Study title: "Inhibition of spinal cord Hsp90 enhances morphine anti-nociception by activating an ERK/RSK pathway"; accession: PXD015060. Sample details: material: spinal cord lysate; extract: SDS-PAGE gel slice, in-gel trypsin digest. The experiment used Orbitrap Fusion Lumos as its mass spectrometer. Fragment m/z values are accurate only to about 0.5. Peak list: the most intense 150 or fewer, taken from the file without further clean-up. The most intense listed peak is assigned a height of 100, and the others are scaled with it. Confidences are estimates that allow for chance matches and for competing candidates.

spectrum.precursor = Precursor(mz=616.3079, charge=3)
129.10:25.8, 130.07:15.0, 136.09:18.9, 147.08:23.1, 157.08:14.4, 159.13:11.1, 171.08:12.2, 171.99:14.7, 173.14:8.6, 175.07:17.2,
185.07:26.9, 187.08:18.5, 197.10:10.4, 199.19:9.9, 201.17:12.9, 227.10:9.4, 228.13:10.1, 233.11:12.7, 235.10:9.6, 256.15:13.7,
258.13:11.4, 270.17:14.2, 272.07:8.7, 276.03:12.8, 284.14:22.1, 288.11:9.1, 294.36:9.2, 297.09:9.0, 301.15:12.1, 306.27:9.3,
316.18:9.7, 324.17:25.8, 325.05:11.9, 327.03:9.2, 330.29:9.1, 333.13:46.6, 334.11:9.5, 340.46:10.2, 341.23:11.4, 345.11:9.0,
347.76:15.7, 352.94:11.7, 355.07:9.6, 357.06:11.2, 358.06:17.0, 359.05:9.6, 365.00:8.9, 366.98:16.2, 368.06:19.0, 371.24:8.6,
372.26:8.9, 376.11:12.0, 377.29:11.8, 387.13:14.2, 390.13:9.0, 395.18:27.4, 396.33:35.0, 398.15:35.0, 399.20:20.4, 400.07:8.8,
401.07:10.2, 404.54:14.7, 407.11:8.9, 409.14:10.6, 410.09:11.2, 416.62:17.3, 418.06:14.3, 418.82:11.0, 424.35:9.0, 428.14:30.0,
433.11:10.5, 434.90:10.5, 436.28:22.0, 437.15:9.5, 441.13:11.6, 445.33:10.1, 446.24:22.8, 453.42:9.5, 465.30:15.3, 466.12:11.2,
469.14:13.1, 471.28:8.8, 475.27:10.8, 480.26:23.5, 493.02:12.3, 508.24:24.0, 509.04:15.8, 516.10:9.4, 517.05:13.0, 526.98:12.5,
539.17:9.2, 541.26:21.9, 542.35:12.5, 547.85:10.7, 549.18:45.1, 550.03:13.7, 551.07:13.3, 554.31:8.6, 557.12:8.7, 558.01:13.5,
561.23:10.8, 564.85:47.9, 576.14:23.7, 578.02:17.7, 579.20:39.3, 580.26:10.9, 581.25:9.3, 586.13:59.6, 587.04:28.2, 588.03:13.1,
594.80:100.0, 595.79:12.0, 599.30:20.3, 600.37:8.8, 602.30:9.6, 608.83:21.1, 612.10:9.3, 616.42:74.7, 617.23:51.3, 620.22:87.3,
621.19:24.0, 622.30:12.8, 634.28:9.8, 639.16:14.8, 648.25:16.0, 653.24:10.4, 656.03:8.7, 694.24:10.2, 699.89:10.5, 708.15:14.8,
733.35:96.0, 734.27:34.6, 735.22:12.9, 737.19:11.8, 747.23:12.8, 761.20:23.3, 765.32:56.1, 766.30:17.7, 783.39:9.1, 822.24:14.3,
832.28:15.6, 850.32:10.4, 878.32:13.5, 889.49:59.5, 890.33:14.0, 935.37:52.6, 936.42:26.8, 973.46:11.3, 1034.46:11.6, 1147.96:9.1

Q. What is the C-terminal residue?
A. Lysine (K).

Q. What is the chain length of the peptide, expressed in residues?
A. 18 amino acid residues.

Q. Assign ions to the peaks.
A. 147.08 is y1+ +K, 276.03 is y2+ +E, 333.13 is y3+ +G, 446.24 is y4+ +I, 549.18 is y5+ +C, 620.22 is y6+ +A, 733.35 is y7+ +I, 889.49 is y9+ +GV, 445.33 is y9++, 594.80 is y12++ +EGL, 508.24 is b10++, 129.10 is y1-H2O+, 258.13 is y2-H2O+, 602.30 is y6-H2O+, 561.23 is b6-H3PO4+, 376.11 is a3+, 550.03 is y5+ isotope, 621.19 is y6+ isotope, 734.27 is y7+ isotope, 890.33 is y9+ isotope

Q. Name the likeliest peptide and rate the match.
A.
1) VS(ph)HALAEGLGVIACIGEK 99%